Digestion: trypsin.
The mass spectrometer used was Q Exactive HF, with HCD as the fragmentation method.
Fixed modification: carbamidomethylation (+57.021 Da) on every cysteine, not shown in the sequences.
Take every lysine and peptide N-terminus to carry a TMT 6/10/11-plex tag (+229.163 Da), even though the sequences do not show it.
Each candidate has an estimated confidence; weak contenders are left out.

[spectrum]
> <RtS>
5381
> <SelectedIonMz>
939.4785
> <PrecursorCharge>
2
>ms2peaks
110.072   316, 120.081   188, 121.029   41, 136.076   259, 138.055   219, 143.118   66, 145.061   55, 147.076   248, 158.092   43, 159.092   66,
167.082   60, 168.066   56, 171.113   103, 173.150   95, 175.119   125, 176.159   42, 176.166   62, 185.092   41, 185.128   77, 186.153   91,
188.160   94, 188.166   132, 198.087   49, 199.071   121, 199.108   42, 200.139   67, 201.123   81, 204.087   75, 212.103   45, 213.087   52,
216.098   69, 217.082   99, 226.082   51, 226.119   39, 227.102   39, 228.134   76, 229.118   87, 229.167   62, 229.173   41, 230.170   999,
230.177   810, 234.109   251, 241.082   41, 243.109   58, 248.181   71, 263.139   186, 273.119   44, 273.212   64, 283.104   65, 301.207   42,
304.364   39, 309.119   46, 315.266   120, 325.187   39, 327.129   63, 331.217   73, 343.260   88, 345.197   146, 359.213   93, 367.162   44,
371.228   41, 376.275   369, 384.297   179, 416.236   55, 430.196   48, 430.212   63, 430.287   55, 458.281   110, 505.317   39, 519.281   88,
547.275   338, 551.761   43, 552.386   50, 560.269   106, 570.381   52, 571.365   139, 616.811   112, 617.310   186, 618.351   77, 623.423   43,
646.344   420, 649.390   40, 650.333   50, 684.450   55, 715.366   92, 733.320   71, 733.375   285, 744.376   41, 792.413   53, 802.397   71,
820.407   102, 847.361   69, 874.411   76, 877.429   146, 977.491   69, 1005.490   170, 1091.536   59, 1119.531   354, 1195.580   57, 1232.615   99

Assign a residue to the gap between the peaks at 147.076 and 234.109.
The two peaks differ by 87.033; this matches serine (S), residue mass 87.032.

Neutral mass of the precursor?
1876.942 Da; that is (m/z − 1.00728) times 2.

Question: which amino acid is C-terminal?
Glutamine, written Q.

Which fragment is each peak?
y1 +Q: 147.076
y2 +S: 234.109
b1 +E: 359.213
b2 +G: 416.236
b3 +M: 547.275
b4 +V: 646.344
b5 +S: 733.375
b6 +S: 820.407
b7 +G: 877.429
b8 +Q: 1005.490
b9 +N: 1119.531
b10 +L: 1232.615
y2-18: 216.098
y2-17: 217.082
b5-18: 715.366
b6-18: 802.397
a1: 331.217
a3: 519.281
a4: 618.351
a6: 792.413
a8: 977.491
a9: 1091.536
SGQ internal: 273.119
cleaved tag: 230.170

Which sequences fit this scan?
#1 EGMVSSGQNLLAVESQ (prob. 99%)

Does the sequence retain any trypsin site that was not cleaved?
Zero missed sites.